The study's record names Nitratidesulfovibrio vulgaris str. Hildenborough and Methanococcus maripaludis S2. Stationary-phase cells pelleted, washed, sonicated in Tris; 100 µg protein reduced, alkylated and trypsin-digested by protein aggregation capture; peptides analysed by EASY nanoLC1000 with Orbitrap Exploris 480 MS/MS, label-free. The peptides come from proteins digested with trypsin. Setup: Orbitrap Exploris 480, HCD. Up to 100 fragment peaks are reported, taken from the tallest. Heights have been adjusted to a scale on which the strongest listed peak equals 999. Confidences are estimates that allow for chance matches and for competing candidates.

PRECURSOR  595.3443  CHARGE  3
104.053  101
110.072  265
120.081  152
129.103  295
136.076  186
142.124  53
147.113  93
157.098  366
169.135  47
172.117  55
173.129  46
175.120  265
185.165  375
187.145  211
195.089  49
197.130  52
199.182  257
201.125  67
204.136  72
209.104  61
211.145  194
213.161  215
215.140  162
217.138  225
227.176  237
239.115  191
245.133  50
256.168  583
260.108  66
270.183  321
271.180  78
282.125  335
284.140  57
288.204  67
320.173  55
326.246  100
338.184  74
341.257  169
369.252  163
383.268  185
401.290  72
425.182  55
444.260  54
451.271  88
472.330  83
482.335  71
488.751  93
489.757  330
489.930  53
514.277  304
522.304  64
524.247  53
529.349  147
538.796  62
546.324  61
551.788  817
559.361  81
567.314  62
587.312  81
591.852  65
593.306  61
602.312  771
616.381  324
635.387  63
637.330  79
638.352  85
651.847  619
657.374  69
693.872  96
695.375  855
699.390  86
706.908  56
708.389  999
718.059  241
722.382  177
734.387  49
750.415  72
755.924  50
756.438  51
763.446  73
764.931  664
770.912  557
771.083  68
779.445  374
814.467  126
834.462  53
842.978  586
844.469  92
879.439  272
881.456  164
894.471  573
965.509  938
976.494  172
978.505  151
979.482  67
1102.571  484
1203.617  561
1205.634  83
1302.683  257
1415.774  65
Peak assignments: {"y13^2": 708.389, "y9": 965.509, "y10^2": 551.788, "y11^2": 602.312, "y14^2": 764.931, "y12^2": 651.847, "y16^2": 842.978, "b3": 256.168, "y8": 894.471, "y11": 1203.617, "y10": 1102.571, "int. VI-28": 185.165, "y7": 779.445, "b2": 157.098, "y6": 616.381, "int. GVI": 270.183, "a2": 129.103, "Imm-H": 110.072, "y1": 175.120, "y12": 1302.683, "int. II-28": 199.182, "int. II": 227.176, "int. VI": 213.161, "int. TH": 239.115, "Imm-Y": 136.076, "int. GVII": 383.268, "a4": 341.257, "b4": 369.252, "y15^2": 814.467, "int. VII": 326.246, "int. IVTH": 451.271, "y13-18^2": 699.390, "y4": 472.330, "y5": 559.361, "y2-17": 271.180, "int. VTH": 338.184, "y3": 401.290, "b5": 482.335, "int. VT": 201.125, "y2": 288.204, "y13": 1415.774, "y11-18^2": 593.306, "int. HA": 209.104, "int. VTH-18": 320.173, "int. THAD": 425.182, "y16-17^2": 834.462, "y14-18^2": 755.924, "int. VT-28": 173.129}
Rank 1: VGVIIVTHADYGSALLR
Reliability: 0.99
Other contenders: nothing close
Mods: none
Elemental formula: C81H134N22O23
Monoisotopic mass: 1782.9992 Da
Bonds covered: 16 of 16
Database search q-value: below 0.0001
Protein match: PTS system, IIA component (DVU_1632, Q72BK3)
Observed mass: 1783.011 Da